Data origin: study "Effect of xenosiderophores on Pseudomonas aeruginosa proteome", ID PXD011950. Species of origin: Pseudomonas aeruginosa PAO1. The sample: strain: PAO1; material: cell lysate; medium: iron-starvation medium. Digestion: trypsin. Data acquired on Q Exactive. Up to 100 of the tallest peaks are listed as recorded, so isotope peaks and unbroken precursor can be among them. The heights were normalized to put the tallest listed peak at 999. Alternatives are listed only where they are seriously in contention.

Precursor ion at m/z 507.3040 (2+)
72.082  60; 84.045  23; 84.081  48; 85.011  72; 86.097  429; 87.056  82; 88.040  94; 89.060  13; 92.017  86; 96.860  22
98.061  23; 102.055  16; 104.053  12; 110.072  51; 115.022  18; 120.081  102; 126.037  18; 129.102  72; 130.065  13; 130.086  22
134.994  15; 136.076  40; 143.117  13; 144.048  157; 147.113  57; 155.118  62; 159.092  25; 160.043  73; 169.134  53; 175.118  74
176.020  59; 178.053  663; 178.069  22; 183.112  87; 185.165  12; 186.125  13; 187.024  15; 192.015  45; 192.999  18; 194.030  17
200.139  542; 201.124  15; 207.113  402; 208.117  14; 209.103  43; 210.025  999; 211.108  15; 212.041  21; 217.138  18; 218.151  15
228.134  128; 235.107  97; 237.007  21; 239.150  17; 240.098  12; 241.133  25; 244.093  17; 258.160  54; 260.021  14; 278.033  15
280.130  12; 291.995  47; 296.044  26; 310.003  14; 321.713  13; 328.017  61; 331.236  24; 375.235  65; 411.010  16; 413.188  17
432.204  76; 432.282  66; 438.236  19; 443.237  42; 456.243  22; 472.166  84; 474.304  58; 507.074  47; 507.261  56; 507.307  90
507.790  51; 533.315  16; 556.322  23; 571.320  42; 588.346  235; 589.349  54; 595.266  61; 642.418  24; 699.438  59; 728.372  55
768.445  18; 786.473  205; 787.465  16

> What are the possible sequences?
1. NLSGPITIAK 0.99

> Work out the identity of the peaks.
imm(K-NH3) at 84.08 | imm(L/I) at 86.10 | a1 at 87.06 | y1-H2O at 129.10 | y1-NH3 at 130.09 | y1 at 147.11 | a2 at 200.14 | y2-NH3 at 201.12 | b2-NH3 at 211.11 | y2 at 218.15 | b2 at 228.13 | y6++ at 321.71 | y3 at 331.24 | y4 at 432.28 | precursor++ at 507.31 | y6 at 642.42 | y7 at 699.44 | y8 at 786.47

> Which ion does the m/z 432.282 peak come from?
m/z 432.282 is identified as y4, representing the last 4 residues (TIAK), charge 1+.

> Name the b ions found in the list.
b2.